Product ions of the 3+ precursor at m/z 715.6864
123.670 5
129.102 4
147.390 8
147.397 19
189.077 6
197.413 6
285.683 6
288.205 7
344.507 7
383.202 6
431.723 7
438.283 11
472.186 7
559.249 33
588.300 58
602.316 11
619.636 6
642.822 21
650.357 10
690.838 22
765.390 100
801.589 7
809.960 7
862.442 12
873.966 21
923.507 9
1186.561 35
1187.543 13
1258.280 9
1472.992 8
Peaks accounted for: 602.316 -> y5 | 1186.561 -> y11 | 690.838 -> y13²⁺ +PP | 438.283 -> b4 | 650.357 -> b6 +PD | 765.390 -> b7 +D | 383.202 -> b7²⁺ | 862.442 -> b8 +P | 431.723 -> b8²⁺ | 129.102 -> y1-H2O
Putative peptide: RLPAPDDPPPADSDVPDKDK
Assignment confidence: high, 90%
Modifications: none; Calculated monoisotopic mass: 2144.0386 Da; Precursor error: -0.6 ppm; Bond coverage: 6 of 19; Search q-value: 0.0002; Protein's organism: Trichoplusia ni

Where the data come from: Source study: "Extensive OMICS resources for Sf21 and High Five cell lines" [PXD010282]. The study covers Spodoptera frugiperda and Trichoplusia ni. Sample conditions: strain: High Five; material: cells; extract: tryptic peptides, high pH reversed-phase prefractionated; method: MaxQuant Andromeda peak list, HCD FTMS. Proteins were proteolysed with trypsin. Fragment peaks have been charge-reduced to 1+ wherever their charge could be determined.